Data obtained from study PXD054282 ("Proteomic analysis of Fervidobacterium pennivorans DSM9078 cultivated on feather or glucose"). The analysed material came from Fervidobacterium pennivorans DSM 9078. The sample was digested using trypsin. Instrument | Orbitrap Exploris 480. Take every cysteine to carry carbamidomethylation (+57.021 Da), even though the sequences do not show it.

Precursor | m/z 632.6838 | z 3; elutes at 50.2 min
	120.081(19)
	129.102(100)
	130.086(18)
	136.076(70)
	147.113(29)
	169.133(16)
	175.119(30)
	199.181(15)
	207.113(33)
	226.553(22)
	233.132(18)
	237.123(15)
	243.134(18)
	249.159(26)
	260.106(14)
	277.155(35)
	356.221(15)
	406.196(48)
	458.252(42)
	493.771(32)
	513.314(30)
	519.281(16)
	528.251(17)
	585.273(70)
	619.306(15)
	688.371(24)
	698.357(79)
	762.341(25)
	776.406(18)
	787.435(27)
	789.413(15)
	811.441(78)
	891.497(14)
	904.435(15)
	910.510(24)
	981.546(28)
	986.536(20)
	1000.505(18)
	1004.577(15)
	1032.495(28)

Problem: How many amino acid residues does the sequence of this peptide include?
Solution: Length: 17 residues.

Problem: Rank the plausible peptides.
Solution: M(+15.99)LKELGVQAVIIGHSER 0.99

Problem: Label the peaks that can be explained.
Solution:
m/z 175.119: y1
m/z 528.251: y4
m/z 585.273: y5
m/z 698.357: y6
m/z 811.441: y7
m/z 910.510: y8
m/z 981.546: y9
m/z 688.371: b6
m/z 787.435: b7
m/z 458.252: b8^2
m/z 986.536: b9
m/z 493.771: b9^2
m/z 233.132: a2
m/z 243.134: internal EL